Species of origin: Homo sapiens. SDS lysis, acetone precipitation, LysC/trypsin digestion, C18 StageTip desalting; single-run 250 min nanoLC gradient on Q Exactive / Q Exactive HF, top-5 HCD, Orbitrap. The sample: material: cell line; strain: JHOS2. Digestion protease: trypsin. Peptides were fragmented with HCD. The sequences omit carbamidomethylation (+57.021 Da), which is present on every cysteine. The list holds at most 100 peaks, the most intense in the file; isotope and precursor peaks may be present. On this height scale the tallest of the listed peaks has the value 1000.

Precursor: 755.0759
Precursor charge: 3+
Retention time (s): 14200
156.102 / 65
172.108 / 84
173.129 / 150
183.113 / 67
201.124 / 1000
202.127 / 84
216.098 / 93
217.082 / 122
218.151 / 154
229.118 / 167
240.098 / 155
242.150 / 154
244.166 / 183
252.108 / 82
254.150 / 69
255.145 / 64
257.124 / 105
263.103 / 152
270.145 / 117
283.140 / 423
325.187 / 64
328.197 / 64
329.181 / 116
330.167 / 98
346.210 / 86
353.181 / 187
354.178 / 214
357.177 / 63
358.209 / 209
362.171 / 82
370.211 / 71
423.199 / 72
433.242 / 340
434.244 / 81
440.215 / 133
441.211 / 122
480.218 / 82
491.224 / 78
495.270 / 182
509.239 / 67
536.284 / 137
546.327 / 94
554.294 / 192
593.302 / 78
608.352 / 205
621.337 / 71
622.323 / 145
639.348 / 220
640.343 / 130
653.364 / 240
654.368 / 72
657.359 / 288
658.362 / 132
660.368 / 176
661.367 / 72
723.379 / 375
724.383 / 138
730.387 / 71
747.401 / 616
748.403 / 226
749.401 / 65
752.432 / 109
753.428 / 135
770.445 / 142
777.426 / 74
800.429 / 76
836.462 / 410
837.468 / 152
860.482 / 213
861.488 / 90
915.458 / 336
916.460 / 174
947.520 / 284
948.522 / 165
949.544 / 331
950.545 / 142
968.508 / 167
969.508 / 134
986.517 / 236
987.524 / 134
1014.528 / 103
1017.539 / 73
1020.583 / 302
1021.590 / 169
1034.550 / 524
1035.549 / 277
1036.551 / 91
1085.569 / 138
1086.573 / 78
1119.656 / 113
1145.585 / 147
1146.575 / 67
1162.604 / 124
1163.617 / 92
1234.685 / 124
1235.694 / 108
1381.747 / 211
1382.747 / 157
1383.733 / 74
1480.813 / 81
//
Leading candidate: DIPGQASLVFDVALLDLHNPK with an M+1 precursor
Confidence: 0.90
Next best: none in contention
Formula: C103H164N26O31 | Organism: Homo sapiens | Order not shown by the fragments: D1-I2, P3-L8, P20-K21
Ion assignments: 201.124 = a2; 202.127 = a2 isotope; 229.118 = b2; 244.166 = y2; 283.140 = int(PGQ); 354.178 = int(PGQA); 358.209 = y3; 362.171 = int(VFD); 441.211 = int(PGQAS); 480.218 = int(DLHN); 495.270 = y4; 554.294 = int(PGQASL); 608.352 = y5; 723.379 = y6; 724.383 = y6 isotope; 836.462 = y7; 837.468 = y7 isotope; 949.544 = y8; 950.545 = y8 isotope; 1020.583 = y9; 1021.590 = y9 isotope; 1119.656 = y10; 1234.685 = y11; 1235.694 = y11 isotope; 1381.747 = y12; 1382.747 = y12 isotope; 1480.813 = y13
Likely interfering peptide: QQLSSLITDLQSSISNLSQAK, charge 3, m/z 754.41; its peaks: 218.151 = y2; 257.124 = b2; 346.210 = y3; 370.211 = b3; 433.242 = y4; 546.327 = y5; 657.359 = b6; 660.368 = y6; 747.401 = y7; 770.445 = b7; 860.482 = y8; 947.520 = y9; 986.517 = b9; 1034.550 = y10; 1162.604 = y11